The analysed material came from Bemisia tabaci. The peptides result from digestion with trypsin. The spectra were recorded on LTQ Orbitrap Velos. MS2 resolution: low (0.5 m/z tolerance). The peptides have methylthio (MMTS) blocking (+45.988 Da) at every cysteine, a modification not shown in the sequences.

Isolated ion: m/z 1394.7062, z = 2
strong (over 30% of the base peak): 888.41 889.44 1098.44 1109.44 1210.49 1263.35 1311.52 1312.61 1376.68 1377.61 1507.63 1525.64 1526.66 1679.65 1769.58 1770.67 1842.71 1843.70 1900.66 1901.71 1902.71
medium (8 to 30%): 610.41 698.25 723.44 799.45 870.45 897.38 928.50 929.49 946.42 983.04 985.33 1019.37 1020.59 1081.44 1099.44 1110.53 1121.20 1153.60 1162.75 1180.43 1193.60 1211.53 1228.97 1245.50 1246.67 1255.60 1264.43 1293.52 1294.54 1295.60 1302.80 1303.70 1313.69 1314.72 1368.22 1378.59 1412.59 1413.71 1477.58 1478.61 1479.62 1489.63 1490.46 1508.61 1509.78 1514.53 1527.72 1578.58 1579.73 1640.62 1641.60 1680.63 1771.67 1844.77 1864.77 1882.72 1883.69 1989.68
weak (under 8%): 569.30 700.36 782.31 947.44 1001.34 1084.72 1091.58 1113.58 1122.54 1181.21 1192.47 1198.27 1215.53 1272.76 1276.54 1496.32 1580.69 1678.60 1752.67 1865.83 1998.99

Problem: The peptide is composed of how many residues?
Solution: It contains 24 residues.

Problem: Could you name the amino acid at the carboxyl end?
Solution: Residue: phenylalanine (F).

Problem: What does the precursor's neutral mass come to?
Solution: 2787.398 Da, calculated as (m/z − 1.00728) × 2.

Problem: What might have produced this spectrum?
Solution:
1. VLKDIETFYTTTIDEMPLNVADLF: almost certain, 99%

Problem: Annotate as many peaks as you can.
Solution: 1901.71: b16 iso1, 1900.66: b16, 1525.64: b13, 888.41: y8, 1526.66: b13 iso1, 1311.52: b11, 1507.63: b13-H2O, 1109.44: b9, 1263.35: y11, 889.44: y8 iso1, 1842.71: y16, 1210.49: b10, 1843.70: y16 iso1, 1679.65: y15, 1376.68: y12, 1019.37: y9, 1680.63: y15 iso1, 1294.54: b11-NH3, 1264.43: y11 iso1, 1477.58: y13, 1641.60: b14 iso1, 1640.62: b14, 946.42: b8, 1293.52: b11-H2O, 1110.53: b9 iso1, 799.45: b7, 1578.58: y14, 1883.69: b16-H2O iso1, 1579.73: y14 iso1, 1882.72: b16-H2O, 1478.61: y13 iso1, 698.25: b6, 1211.53: b10 iso1, 1255.60: b22(2+), 1989.68: y17, 1081.44: a9, 1295.60: b11-NH3 iso1, 1412.59: b12, 1245.50: y11-H2O, 1193.60: b10-NH3, 1246.67: y11-H2O iso1, 1001.34: y9-H2O, 1192.47: b10-H2O, 947.44: b8 iso1, 1091.58: b9-H2O, 569.30: b5, 1752.67: b15-NH3, 782.31: b7-NH3

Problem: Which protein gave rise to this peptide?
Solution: Eukaryotic initiation factor 4A (BEMITA_LOCUS11652, A0A9P0CFY4), residues 425 to 448.